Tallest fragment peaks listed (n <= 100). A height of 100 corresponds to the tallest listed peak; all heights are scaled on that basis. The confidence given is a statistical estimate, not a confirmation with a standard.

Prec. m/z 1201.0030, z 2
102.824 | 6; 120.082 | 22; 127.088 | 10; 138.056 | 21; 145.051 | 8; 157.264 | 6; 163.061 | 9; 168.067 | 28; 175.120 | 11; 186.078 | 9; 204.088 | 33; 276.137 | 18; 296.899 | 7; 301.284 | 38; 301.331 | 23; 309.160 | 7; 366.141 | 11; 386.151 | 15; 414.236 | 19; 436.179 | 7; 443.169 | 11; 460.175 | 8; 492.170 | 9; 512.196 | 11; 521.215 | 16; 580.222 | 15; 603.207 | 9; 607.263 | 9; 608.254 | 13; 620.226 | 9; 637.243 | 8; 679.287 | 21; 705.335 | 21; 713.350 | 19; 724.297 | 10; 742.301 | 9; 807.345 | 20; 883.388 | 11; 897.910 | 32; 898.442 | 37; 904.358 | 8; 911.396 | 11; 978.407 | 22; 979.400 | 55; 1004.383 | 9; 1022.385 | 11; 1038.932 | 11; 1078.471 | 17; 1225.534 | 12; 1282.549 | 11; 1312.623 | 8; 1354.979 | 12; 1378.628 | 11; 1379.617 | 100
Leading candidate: GSFQC[Carbamidomethyl]GPC[Carbamidomethyl]QPGFVGDQASGC[Carbamidomethyl]Q[Deamidated]R
How sure: fairly confident, 95%
Other candidates: none in contention
Mods: carbamidomethylation on C5, carbamidomethylation on C8, carbamidomethylation on C20 and deamidation on Q21 | Chemical formula: C97H145N31O35S3 | Taxon: Homo sapiens | Residues whose order the peaks leave open: G1-C5, P7-Q9, G14-D15, G19-Q21
Marked peaks:
120.082 Imm-F
175.120 y1
386.151 internal PC[Carbamidomethyl]Q
521.215 y4
580.222 b5
608.254 y5
620.226 b6-NH3
637.243 b6
679.287 y6
807.345 y7
904.358 y8-H2O
911.396 y17²⁺
979.400 y9
1004.383 b9-H2O
1022.385 b9
1078.471 y10
1225.534 y11
1282.549 y12
1379.617 y13

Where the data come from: Source species: Homo sapiens. Sample conditions: material: explant culture medium; clinical group: normal (Collins grade 0-1); treatment: mechanical injury + TNF-alpha/IL-6/sIL-6R; dose: 60% strain impact; 25 ng/mL TNF-alpha + 50 ng/mL IL-6 + 250 ng/mL sIL-6R; time: pooled medium days 3-21; medium: low-glucose phenol red-free DMEM. enzyme=trypsin. Recorded with HCD fragmentation (instrument: Q Exactive HF-X).